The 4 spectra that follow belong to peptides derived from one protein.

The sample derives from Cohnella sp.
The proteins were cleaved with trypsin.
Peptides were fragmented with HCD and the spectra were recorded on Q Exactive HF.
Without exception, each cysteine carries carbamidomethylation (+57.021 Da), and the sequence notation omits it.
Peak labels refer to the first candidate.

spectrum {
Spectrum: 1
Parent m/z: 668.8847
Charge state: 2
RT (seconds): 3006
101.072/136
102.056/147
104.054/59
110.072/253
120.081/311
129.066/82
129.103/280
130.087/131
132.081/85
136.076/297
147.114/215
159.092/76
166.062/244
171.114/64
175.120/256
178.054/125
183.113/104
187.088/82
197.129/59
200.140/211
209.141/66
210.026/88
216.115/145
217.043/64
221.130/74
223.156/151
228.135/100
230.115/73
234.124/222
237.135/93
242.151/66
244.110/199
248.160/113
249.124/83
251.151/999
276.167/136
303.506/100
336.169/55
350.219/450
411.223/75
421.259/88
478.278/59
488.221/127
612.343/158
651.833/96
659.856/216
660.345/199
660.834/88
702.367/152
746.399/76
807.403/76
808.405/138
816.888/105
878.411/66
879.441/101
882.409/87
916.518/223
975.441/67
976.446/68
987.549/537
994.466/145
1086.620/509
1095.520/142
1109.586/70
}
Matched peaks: imm E 102.056 | imm H 110.072 | y1 175.120 | a2 223.156 | int. VAG 228.135 | int. AGI 242.151 | b2 251.151 | y2 276.167 | b3 350.219 | b4 421.259 | b5 478.278 | y11^2+ 612.343 | y6 746.399 | y8 916.518 | y9 987.549 | y10 1086.620
Putative peptide: LHVAGIEVLETR
P(correct): 0.99

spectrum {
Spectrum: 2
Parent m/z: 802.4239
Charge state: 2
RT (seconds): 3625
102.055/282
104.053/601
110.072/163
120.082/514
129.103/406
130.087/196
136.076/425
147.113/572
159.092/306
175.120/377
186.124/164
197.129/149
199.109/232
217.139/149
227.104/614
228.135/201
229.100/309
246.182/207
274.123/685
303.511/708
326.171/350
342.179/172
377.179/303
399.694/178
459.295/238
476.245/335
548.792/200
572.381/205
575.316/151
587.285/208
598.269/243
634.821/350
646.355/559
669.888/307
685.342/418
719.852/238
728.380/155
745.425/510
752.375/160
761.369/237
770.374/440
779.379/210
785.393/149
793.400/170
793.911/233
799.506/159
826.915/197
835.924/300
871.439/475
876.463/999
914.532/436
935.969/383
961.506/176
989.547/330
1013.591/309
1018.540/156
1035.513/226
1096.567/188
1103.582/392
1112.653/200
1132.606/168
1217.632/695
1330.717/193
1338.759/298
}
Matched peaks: imm M 104.053 | y1 175.120 | b3 274.123 | int. INN 342.179 | y3 377.179 | y4 476.245 | y5 575.316 | b6-NH3 598.269 | y6 646.355 | b7 728.380 | y7 745.425 | precursor-NH3^2+ 793.911 | y8 876.463 | y9 989.547 | y10 1103.582 | y11 1217.632 | y12 1330.717
Putative peptide: AAMINNLMVAVVSDR
P(correct): 0.99

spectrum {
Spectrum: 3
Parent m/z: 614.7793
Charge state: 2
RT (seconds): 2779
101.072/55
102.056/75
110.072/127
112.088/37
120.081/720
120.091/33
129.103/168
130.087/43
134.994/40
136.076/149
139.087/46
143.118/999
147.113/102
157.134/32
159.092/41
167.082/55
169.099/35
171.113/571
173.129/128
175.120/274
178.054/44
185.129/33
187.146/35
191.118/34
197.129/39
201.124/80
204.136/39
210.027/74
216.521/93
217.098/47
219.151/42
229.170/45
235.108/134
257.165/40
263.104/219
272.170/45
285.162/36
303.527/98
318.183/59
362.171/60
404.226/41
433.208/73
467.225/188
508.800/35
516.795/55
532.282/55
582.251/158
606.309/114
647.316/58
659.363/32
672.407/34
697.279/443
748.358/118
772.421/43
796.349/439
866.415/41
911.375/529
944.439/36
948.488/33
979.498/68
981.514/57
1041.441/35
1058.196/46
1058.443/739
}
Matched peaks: imm E 102.056 | imm R-NH3 112.088 | imm F 120.081 | imm Y 136.076 | a2 143.118 | b2 171.113 | y1 175.120 | int. FD-CO 235.108 | int. FD 263.104 | b3 318.183 | int. VFD 362.171 | b4 433.208 | y3 467.225 | b5 532.282 | y4 582.251 | y5 697.279 | y6 796.349 | y7 911.375 | y8 1058.443
Putative peptide: AVFDVDDYER
P(correct): 0.99

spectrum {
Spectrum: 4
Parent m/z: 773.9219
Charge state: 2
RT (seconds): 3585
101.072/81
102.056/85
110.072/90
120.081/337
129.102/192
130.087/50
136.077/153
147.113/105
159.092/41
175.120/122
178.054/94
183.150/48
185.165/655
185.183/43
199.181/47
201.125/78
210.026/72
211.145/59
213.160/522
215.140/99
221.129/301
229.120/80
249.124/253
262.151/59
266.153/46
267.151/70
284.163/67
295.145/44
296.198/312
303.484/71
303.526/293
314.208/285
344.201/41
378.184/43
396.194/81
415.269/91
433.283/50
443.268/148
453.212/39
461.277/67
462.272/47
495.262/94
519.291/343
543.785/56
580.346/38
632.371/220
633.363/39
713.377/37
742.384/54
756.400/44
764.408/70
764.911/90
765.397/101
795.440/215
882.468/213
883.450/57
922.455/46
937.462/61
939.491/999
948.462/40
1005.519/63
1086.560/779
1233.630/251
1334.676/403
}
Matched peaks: imm F 120.081 | imm Y 136.077 | y1 175.120 | a2 185.165 | int. TV 201.125 | b2 213.160 | int. IT 215.140 | int. TF-CO 221.129 | int. TF 249.124 | y2 262.151 | int. FF-CO 267.151 | int. FF 295.145 | b3-H2O 296.198 | b3 314.208 | int. TFF-H2O 378.184 | int. TFF 396.194 | a4 433.283 | b4-H2O 443.268 | int. TFFG 453.212 | b4 461.277 | y4 462.272 | y5 519.291 | y10^2+ 543.785 | y6 632.371 | precursor-H2O^2+ 764.911 | y7 795.440 | y8 882.468 | y9 939.491 | y10 1086.560 | y11 1233.630 | y12 1334.676
Putative peptide: VITFFGSYIGTVSR
P(correct): 0.99

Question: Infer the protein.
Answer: SPFH domain-containing protein (KB449_07870, A0ABT6TFZ3, Cohnella hashimotonis).

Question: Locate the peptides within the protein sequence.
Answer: VITFFGSYIGTVSR (70-83), AVFDVDDYER (136-145), LHVAGIEVLETR (194-205), AAMINNLMVAVVSDR (263-277).

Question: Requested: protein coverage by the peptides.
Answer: 51 of 290 residues; coverage 18%.